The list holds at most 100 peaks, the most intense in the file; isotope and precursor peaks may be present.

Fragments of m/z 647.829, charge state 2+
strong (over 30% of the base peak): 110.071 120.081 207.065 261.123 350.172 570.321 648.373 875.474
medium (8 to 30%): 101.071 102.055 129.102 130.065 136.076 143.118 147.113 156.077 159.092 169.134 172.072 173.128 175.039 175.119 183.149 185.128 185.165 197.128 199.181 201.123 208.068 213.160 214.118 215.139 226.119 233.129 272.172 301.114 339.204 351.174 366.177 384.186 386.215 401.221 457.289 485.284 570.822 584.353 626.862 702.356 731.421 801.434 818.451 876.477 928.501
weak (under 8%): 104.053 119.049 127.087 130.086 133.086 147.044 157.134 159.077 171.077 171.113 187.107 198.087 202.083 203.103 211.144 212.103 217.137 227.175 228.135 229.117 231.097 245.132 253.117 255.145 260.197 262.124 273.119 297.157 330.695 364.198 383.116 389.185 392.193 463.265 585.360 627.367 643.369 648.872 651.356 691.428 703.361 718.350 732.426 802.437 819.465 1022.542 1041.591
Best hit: ASGGFGSFVVNPR [secure, 99%]
Molecular formula: C58H87N17O17
Calculated mass: 1293.6466 Da
Matched intensity: 23%
Residues whose order the peaks leave open: A1-S2
Matched peaks: 120.081 -> F immonium | 875.474 -> y8 | 801.434 -> y7-NH3 | 272.172 -> y2 | 876.477 -> y8 isotope | 731.421 -> y6 | 584.353 -> y5 | 485.284 -> y4 | 175.119 -> y1 | 818.451 -> y7 | 386.215 -> y3 | 401.221 -> y7-NH3++ | 159.077 -> b2 | 1022.542 -> y9 | 273.119 -> b4 | 255.145 -> y2-NH3 | 732.426 -> y6 isotope | 585.360 -> y5 isotope | 202.083 -> internal-SGG | 198.087 -> b3-H2O | 802.437 -> y7-NH3 isotope

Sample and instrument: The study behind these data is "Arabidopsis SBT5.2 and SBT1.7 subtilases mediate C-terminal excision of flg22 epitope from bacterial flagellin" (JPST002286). The sample: organism: Arabidopsis thaliana; strain: Columbia; material: leaf apoplastic fluid; genotype: wild type; extract: Lys-C/trypsin digest. Digestion of the proteins employed trypsin. MS instrument: Q Exactive | fragmentation: HCD.